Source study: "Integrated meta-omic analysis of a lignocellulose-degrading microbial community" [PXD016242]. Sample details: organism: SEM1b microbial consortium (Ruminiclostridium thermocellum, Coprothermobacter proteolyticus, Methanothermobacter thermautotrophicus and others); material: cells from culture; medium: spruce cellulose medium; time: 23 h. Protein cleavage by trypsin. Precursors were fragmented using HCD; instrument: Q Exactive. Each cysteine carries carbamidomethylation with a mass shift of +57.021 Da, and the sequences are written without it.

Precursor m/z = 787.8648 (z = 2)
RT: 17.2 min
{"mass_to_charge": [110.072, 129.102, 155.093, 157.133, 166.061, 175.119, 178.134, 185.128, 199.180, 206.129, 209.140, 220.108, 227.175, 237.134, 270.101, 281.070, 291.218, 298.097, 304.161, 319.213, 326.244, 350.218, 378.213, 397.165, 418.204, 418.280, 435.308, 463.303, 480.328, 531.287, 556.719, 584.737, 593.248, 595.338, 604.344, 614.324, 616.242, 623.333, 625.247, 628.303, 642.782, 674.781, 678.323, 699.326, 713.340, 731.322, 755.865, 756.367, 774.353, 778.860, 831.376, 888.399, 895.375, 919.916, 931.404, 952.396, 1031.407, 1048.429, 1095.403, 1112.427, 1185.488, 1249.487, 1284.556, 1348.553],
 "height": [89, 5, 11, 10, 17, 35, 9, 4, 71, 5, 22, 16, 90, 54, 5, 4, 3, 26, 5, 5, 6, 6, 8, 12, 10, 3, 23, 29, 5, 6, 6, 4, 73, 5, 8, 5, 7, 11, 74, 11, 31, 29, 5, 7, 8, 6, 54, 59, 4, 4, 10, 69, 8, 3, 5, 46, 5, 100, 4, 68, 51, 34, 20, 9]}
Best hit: LIVHCGGCM[Oxidation]LNER (99%)
Calculated monoisotopic mass: 1573.7163 Da; Explained intensity: 90%; Backbone bonds with an ion: 11 of 12; Protein match: Small GTP-binding protein (Cthe_0042, A3DBF4); Location: 343-355; Organism: Acetivibrio thermocellus; Measured neutral mass: 1573.715 Da
Labelled peaks: {"y9-CH4SO": 1048.429, "b2": 227.175, "immonium H": 110.072, "y10++": 625.247, "y10-CH4SO++": 593.248, "a2": 199.180, "y8-CH4SO": 888.399, "y9": 1112.427, "prec-CH4SO++ isotope": 756.367, "prec-CH4SO++": 755.865, "internal VH": 237.134, "y10-CH4SO": 1185.488, "y8": 952.396, "y1": 175.119, "y10": 1249.487, "y11-CH4SO++": 642.782, "y11++": 674.781, "b4": 463.303, "internal HC": 298.097, "a4": 435.308, "internal VH-CO": 209.140, "y11-CH4SO": 1284.556, "internal VHC": 397.165, "b5": 623.333, "y3": 418.204, "y7-CH4SO": 831.376, "y11": 1348.553, "y7": 895.375, "y12-CH4SO++": 699.326, "y10-H2O++": 616.242, "b3": 326.244, "y9++": 556.719, "internal IVH": 350.218, "y4": 531.287, "y12++": 731.322, "a5": 595.338, "y2": 304.161, "internal HC-CO": 270.101, "y5-CH4SO": 614.324, "y5": 678.323, "y9-NH3": 1095.403, "prec-H2O++": 778.860, "y6-CH4SO": 774.353}